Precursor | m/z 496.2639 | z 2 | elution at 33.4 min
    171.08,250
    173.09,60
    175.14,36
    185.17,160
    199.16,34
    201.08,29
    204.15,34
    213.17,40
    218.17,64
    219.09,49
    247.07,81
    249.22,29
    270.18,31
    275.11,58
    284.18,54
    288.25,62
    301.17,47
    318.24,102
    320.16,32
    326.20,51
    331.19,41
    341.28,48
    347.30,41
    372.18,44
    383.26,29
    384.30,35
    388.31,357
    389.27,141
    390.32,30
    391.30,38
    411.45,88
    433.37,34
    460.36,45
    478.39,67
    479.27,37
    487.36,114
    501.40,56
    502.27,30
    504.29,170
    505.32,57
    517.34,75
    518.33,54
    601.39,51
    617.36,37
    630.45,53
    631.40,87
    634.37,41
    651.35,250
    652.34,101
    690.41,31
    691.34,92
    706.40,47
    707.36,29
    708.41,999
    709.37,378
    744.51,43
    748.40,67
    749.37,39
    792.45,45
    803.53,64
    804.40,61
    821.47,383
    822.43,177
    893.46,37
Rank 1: GLLGFDANGK (99%)
Chemical formula: C44H70N12O14 | Theoretical neutral mass: 990.5134 Da | Precursor error: -0.2 ppm | Residues the ladder does not order: G1-L2, G9-K10
Marked peaks: 171.08: b2; 204.15: y2; 284.18: b3; 301.17: y3-NH3; 318.24: y3; 341.28: b4; 389.27: y4; 390.32: y4 13C; 411.45: y8++; 460.36: a5; 487.36: prec-H2O++; 504.29: y5; 505.32: y5 13C; 634.37: y6-NH3; 651.35: y6; 652.34: y6 13C; 690.41: y7-H2O; 691.34: y7-NH3; 708.41: y7; 709.37: y7 13C; 803.53: y8-H2O; 821.47: y8; 822.43: y8 13C

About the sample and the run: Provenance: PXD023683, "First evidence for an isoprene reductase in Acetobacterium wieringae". The sample: organism: enrichment culture (Acetobacterium wieringae and Comamonas sp.); material: cells; medium: H2/bicarbonate minimal medium; treatment: no isoprene; time: 10 days. enzyme=trypsin. Spectra were acquired by HCD fragmentation; the instrument was Orbitrap Fusion Lumos. Fragment masses are of low resolution, good to about 0.5 m/z.